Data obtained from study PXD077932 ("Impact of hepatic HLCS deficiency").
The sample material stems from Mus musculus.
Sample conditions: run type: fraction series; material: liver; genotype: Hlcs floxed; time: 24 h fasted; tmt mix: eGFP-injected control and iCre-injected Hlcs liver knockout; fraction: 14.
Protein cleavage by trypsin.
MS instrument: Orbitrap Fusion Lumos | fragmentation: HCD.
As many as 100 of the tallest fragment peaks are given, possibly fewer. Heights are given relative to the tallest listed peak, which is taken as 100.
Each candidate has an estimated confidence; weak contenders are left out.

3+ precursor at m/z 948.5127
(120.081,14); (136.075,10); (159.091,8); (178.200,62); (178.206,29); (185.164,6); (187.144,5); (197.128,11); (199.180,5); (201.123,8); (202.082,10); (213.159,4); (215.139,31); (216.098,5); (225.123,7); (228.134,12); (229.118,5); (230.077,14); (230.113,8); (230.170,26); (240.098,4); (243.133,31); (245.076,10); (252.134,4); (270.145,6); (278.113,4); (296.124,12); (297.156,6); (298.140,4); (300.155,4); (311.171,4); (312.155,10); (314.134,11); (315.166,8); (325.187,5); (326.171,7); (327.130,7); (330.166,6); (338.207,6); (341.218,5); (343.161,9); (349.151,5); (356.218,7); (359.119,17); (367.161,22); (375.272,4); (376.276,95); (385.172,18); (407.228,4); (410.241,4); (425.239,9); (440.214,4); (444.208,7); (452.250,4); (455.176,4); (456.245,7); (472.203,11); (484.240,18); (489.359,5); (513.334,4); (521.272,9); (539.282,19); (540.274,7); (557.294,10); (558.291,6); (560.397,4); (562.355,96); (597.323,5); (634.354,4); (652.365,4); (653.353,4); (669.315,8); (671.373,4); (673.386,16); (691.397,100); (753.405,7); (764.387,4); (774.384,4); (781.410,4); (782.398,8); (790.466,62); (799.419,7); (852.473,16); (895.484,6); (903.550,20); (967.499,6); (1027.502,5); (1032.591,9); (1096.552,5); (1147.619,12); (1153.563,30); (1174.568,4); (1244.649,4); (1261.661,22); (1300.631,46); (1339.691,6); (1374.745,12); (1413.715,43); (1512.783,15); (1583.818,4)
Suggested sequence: ELLNSIELTQNTLINDELVEWK(+229.16), probability 0.99
Modified residues: a TMT 6/10/11-plex tag on K22 | Elemental formula: C124[13C]4H208N29[15N]O42 | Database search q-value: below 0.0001 | Taxon: Mus musculus | Precursor neutral mass: 2842.516 Da | Residues the ladder does not order: E1-L2, N4-S5, I6-E7, L8-L13
Interpreted peaks: y3 (691.397); y2 (562.355); y1 (376.276); y4 (790.466); b2 (243.133); a2 (215.139); whole tag (230.170); y8 (1261.661); y5 (903.550); b5-H2O (539.282); internal NDE (359.119); y3-H2O (673.386); internal ND (230.077); internal LN (228.134); y7 (1147.619); y9 (1374.745); internal INDE (472.203); b5 (557.294); internal SIE-H2O (312.155); internal DE (245.076); internal NS (202.082); y6 (1032.591); internal IND (343.161); internal LNS (315.166); imm. W (159.091); b7-NH3 (782.398); internal TQ (230.113); internal SI (201.123); internal NSIE (444.208); b3 (356.218); b2-H2O (225.123); internal LIND (456.245); b7 (799.419); internal LNS-H2O (297.156); internal SIE (330.166); b3-H2O (338.207); b8-NH3 (895.484); internal LV-CO (185.164); internal LLN (341.218); internal NT (216.098); internal VE (229.118); internal LV (213.159); b6-H2O (652.365); b4-H2O (452.250); y19²⁺ (1244.649); b7-H2O (781.410); b6-NH3 (653.353)